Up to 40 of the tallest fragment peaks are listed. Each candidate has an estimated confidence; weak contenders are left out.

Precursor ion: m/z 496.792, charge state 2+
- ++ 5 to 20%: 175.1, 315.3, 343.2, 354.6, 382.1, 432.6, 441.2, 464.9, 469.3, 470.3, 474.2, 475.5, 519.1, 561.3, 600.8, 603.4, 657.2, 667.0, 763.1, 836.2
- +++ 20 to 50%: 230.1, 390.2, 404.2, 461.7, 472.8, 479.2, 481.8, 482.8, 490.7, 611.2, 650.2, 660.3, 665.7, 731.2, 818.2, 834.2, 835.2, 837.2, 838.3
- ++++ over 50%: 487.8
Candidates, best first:
- [TMT6plex]-IMSVASR (0.98)
Theoretical neutral mass: 991.5687 Da
Bonds covered: 6 of 6
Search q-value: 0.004
Protein match: Kalirin (Kalrn, A2CG49)
Position in protein: 353-359
Organism: Mus musculus
Stretches of unproven order: none
Peak identities: 175.1 y1, 343.2 b1, 474.2 b2, 487.8 parent-H2O²⁺, 519.1 y5, 561.3 b3, 650.2 y6, 660.3 b4, 731.2 b5, 818.2 b6

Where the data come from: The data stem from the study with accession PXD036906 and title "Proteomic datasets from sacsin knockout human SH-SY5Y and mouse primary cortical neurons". Biological source: Mus musculus. Peptides were generated by digestion with trypsin. The experiment used CID for fragmentation. Low-resolution MS/MS; allow 0.5 m/z on fragment masses.